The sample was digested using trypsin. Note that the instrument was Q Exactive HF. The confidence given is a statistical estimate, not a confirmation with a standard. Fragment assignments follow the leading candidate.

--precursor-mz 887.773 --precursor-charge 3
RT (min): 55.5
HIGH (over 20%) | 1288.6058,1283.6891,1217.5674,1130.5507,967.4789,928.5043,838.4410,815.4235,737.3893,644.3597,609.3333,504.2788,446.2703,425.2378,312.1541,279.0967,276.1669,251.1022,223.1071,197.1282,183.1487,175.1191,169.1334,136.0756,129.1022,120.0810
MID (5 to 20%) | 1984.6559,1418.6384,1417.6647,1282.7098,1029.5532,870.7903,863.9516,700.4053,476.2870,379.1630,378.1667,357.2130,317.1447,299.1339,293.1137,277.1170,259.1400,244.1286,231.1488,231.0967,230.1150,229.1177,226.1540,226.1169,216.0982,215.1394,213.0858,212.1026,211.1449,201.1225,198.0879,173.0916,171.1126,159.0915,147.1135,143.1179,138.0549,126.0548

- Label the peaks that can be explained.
  120.0810,Imm-F
136.0756,Imm-Y
143.1179,GI-CO internal
169.1334,PV-CO internal
171.1126,GI internal
175.1191,y1
197.1282,PV internal
198.0879,TN-H2O internal
201.1225,VE-CO internal
211.1449,b2-NH3
213.0858,TE-H2O internal
215.1394,IT internal
216.0982,TN internal
223.1071,SY-CO internal
229.1177,VE internal
231.0967,TE internal
244.1286,b4-NH3++
251.1022,SY internal
259.1400,y2-NH3
276.1669,y2
277.1170,EF internal
293.1137,YE internal
299.1339,TNT-H2O internal
312.1541,PVD internal
317.1447,TNT internal
357.2130,b3
425.2378,PVDI internal
446.2703,y4
476.2870,a4
504.2788,b4
609.3333,y5
700.4053,b6
737.3893,y6
815.4235,b7
838.4410,y7
928.5043,b8
967.4789,y8
1029.5532,b9
1130.5507,y9
1217.5674,y10
1288.6058,y11
1417.6647,y12

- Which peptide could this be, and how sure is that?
  KVEFPVDITNTEASYETQYGITR
Match confidence: 99%

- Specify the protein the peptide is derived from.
  Alpha-mannosidase (IFM46972_03343, A0A8H3NH76, Aspergillus udagawae), residues 853 to 875; the same sequence is also encoded elsewhere (other genes: 3).

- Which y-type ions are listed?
  y1, y2, y4, y5, y6, y7, y8, y9, y10, y11 and y12.